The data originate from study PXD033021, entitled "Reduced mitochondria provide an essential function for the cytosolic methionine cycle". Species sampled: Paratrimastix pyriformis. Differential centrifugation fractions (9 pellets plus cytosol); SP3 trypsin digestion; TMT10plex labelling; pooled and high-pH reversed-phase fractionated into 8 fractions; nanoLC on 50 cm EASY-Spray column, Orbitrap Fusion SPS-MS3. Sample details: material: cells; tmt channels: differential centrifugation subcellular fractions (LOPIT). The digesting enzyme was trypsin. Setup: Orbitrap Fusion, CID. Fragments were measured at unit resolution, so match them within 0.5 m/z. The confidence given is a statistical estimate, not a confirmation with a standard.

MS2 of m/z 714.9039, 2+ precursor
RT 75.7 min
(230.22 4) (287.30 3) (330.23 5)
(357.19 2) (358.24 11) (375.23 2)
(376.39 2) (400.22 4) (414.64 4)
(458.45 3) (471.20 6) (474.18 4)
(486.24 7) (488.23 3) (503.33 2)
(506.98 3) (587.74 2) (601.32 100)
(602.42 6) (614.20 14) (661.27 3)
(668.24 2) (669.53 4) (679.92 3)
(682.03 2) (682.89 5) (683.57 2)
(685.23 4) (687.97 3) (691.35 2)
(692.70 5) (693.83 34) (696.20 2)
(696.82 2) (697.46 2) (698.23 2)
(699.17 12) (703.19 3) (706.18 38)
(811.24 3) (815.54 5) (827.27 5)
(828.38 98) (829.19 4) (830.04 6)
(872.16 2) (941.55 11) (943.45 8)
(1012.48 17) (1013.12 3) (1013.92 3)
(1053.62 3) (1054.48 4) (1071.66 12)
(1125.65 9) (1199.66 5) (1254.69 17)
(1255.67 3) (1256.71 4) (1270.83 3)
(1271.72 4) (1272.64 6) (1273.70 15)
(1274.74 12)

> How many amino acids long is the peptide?
10 residues long.

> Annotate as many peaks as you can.
330.23 = a1, 358.24 = b1, 400.22 = y3-NH3, 471.20 = y4-NH3, 486.24 = b2, 488.23 = y4, 601.32 = y5, 602.42 = y5 isotope, 614.20 = b3, 706.18 = prec-H2O++, 815.54 = y7, 828.38 = b5, 829.19 = b5 isotope, 941.55 = b6, 943.45 = y8, 1012.48 = b7, 1053.62 = y9-H2O, 1054.48 = y9-NH3, 1071.66 = y9, 1125.65 = b8, 1254.69 = b9, 1255.67 = b9 isotope

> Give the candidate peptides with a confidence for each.
(tmt)-QQQVDLALER
How sure: 99%

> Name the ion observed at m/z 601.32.
m/z 601.32 is due to y5, that is, the last 5 residues (LALER), charge 1+.

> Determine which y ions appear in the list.
y4, y5, y7, y8 and y9.

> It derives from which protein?
Pre-rRNA-processing protein RIX1 N-terminal domain-containing protein (PAPYR_251, A0ABQ8UVU8), residues 540 to 549.

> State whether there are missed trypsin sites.
Zero missed sites.